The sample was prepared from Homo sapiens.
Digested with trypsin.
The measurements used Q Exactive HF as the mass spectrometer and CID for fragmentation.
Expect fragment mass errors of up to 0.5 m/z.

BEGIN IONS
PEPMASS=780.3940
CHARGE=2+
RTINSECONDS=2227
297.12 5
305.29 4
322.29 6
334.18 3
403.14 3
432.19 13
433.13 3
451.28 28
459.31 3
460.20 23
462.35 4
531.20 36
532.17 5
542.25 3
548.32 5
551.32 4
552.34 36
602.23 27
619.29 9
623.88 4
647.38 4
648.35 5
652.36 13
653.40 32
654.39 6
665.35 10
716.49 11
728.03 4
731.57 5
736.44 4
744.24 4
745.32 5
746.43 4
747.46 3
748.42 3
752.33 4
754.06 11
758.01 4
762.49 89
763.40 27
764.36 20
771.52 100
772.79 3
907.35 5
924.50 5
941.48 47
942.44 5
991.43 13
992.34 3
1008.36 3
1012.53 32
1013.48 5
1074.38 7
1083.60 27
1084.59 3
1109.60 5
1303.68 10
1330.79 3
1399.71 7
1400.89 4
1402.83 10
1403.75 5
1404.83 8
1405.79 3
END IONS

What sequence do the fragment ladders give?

The precursor ion at m/z 780.3940 carries charge 2+, so its neutral mass is 1558.773 Da.

The y series is read from the C-terminus and starts from water plus a proton (19.018):
y1 451.28: +432.26 = K(+304.21)
y2 552.34: +101.06 = T
y3 653.40: +101.06 = T
y5 941.48: +288.08 = a gap, perhaps C(+57.02) + Q
y6 1012.53: +71.05 = A
y7 1083.60: +71.07 = A
y9 1303.68: +220.08 = a gap, perhaps G + Y
From: last y ion; to: whole peptide (MH+); difference: 256.10 = a gap consistent with Q + Q

Reading from the N-terminal end, the b series starts at a proton (1.007):
b(n) 548.32: +547.31 = a gap, perhaps D + K(+304.21)
b(n) 619.29: +70.97 = A
b(n) 907.35: +288.06 = a gap, perhaps C(+57.02) + Q
b(n) 1008.36: +101.01 = T
b(n) 1109.60: +101.24 = T
From the last b ion to the whole peptide (MH+, less water): 432.17 = K(+304.21)

Reading, N- to C-terminus: {256.10}{220.08}AA{288.06}TTK(tmtpro) (unresolved stretches are given as masses).

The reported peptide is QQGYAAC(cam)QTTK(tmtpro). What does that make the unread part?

Gap 256.10 -> QQ (256.117)
Gap 220.08 -> GY (220.085)
Gap 288.06 -> C(cam)Q (288.089)
Calculated mass 1558.773 Da; observed 1558.773 Da.

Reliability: 99%
Peak annotations: 771.52 -> prec-H2O 2+, 941.48 -> y5, 531.20 -> b5-NH3, 552.34 -> y2, 1012.53 -> y6, 653.40 -> y3, 451.28 -> y1, 1083.60 -> y7, 602.23 -> b6-NH3, 460.20 -> b4-NH3, 991.43 -> b9-NH3, 652.36 -> y9 2+, 716.49 -> y10 2+, 1303.68 -> y9, 619.29 -> b6, 654.39 -> y3 isotope, 532.17 -> b5-NH3 isotope, 1013.48 -> y6 isotope, 1109.60 -> b10, 548.32 -> b5, 942.44 -> y5 isotope, 924.50 -> y5-NH3, 907.35 -> b8, 297.12 -> b3-NH3, 623.88 -> y8 2+, 1084.59 -> y7 isotope, 1008.36 -> b9, 542.25 -> y7 2+, 992.34 -> b9-NH3 isotope, 459.31 -> b4-H2O